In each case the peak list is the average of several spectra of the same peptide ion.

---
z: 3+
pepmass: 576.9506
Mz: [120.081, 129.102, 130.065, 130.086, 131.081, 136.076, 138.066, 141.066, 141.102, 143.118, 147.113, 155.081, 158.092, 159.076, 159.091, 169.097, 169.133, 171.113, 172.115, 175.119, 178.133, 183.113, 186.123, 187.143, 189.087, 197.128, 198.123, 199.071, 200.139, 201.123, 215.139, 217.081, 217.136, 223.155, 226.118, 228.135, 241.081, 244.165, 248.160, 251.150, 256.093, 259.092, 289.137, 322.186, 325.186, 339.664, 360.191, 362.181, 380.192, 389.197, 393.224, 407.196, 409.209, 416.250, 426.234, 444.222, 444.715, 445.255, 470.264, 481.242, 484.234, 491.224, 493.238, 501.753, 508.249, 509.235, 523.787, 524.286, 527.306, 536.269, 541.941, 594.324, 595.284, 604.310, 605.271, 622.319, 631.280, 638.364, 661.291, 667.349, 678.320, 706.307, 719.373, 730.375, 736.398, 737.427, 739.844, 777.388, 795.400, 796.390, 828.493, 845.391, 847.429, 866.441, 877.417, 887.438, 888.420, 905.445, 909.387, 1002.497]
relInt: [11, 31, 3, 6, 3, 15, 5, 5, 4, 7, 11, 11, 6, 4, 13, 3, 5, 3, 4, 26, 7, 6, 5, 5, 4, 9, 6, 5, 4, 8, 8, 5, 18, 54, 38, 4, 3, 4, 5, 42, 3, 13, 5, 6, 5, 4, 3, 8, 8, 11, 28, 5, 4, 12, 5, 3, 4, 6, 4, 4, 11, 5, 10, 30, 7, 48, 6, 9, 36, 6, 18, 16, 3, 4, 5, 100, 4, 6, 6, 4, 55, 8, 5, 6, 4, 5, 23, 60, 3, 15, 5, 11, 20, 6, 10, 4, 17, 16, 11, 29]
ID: HIEELPQVM[+57.0215]SDAFR
Estimated confidence: 99%
Other possibilities: nothing close
Modified residues: carbamidomethylation on M9
Matched intensity: 37%
Backbone bonds with an ion: 12 of 13
Protein's organism: Escherichia coli
Annotation:
120.081	immonium F
158.092	y(1)-NH3
175.119	y(1)
223.155	a(2)
251.150	b(2)
289.137	y(5)-H2O^2
322.186	y(2)
325.186	PQV internal
360.191	b(6)^2
362.181	b(3)-H2O
380.192	b(3)
393.224	y(3)
481.242	a(4)
491.224	b(4)-H2O
508.249	y(4)
509.235	b(4)
594.324	a(5)
595.284	y(5)
604.310	b(5)-H2O
622.319	b(5)
719.373	b(6)
739.844	y(12)^2
796.390	y(13)^2
847.429	b(7)

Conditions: This one is from Escherichia coli. Fragmentation was done with HCD.